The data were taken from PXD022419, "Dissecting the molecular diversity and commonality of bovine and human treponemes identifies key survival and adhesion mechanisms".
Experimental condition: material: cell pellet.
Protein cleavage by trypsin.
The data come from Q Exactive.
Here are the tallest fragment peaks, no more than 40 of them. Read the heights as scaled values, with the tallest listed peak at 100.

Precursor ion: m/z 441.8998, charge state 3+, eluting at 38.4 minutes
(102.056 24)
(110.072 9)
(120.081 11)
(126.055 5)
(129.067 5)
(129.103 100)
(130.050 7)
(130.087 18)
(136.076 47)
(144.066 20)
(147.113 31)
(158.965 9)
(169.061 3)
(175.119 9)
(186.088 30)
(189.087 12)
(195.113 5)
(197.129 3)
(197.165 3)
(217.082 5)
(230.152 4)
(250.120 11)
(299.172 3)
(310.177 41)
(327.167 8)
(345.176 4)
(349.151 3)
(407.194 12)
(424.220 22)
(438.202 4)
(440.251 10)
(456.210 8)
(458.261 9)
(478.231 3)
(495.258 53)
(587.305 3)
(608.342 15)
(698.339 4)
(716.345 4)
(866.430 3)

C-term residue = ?
Lysine, i.e. K.

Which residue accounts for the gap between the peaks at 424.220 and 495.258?
The gap comes to 71.038. The residue that fits is alanine (A), residue mass 71.037.

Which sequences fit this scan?
- DTKIEEIANYK (0.99)

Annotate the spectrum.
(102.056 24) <immonium E>
(110.072 9) <?>
(120.081 11) <?>
(126.055 5) <?>
(129.067 5) <?>
(129.103 100) <y1-H2O>
(130.050 7) <?>
(130.087 18) <y1-NH3>
(136.076 47) <immonium Y>
(144.066 20) <?>
(147.113 31) <y1>
(158.965 9) <?>
(169.061 3) <?>
(175.119 9) <?>
(186.088 30) <internal AN>
(189.087 12) <a2>
(195.113 5) <?>
(197.129 3) <?>
(197.165 3) <?>
(217.082 5) <b2>
(230.152 4) <internal TK>
(250.120 11) <?>
(299.172 3) <internal IAN>
(310.177 41) <y2>
(327.167 8) <b3-H2O>
(345.176 4) <b3>
(349.151 3) <internal ANY>
(407.194 12) <y3-NH3>
(424.220 22) <y3>
(438.202 4) <?>
(440.251 10) <b4-H2O>
(456.210 8) <?>
(458.261 9) <b4>
(478.231 3) <y4-NH3>
(495.258 53) <y4>
(587.305 3) <b5>
(608.342 15) <y5>
(698.339 4) <b6-H2O>
(716.345 4) <b6>
(866.430 3) <y7>

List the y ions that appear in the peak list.
y1, y2, y3, y4, y5 and y7.

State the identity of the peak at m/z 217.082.
That peak, m/z 217.082, is b2: the first 2 residues (DT), charge 1+.

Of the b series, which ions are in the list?
b2, b3, b4, b5 and b6.